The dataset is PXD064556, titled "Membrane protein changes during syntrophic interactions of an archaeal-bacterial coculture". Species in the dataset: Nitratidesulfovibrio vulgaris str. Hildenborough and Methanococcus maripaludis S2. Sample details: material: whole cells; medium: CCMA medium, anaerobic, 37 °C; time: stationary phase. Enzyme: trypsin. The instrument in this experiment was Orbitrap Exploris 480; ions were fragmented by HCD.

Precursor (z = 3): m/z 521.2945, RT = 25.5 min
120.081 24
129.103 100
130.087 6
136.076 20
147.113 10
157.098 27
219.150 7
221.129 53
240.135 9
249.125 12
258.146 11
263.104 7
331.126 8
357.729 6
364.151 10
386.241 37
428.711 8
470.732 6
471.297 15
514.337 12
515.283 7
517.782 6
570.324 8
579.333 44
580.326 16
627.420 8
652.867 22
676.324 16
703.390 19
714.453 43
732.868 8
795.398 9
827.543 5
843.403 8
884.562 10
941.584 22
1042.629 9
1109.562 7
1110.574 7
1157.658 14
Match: GVTFDTGGISLKPAAK
Reliability: 0.99
Other contenders: none
Modifications: none
Formula: C70H116N18O22
Calculated monoisotopic mass: 1560.8512 Da
Precursor error: +6.7 ppm
Bonds covered: 12 of 15
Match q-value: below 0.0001
Protein: Probable cytosol aminopeptidase (pepA, Q72F03)
Residues: 272-287
Protein's organism: Nitratidesulfovibrio vulgaris
Stretches of unproven order: G1-V2, P13-A15
Peak labels:
120.081 24 immonium F
129.103 100 a(2)
130.087 6 y(1)-NH3
136.076 20 none
147.113 10 y(1)
157.098 27 b(2)
219.150 7 none
221.129 53 int TF-CO
240.135 9 b(3)-H2O
249.125 12 int TF
258.146 11 b(3)
263.104 7 int FD
331.126 8 int DTGG
357.729 6 y(7)++
364.151 10 int TFD
386.241 37 y(4)
428.711 8 none
470.732 6 none
471.297 15 y(10)++
514.337 12 y(5)
515.283 7 none
517.782 6 none
570.324 8 y(12)-H2O++
579.333 44 y(12)++
580.326 16 none
627.420 8 y(6)
652.867 22 y(13)++
676.324 16 none
703.390 19 y(14)++
714.453 43 y(7)
732.868 8 none
795.398 9 none
827.543 5 y(8)
843.403 8 none
884.562 10 y(9)
941.584 22 y(10)
1042.629 9 y(11)
1109.562 7 none
1110.574 7 none
1157.658 14 y(12)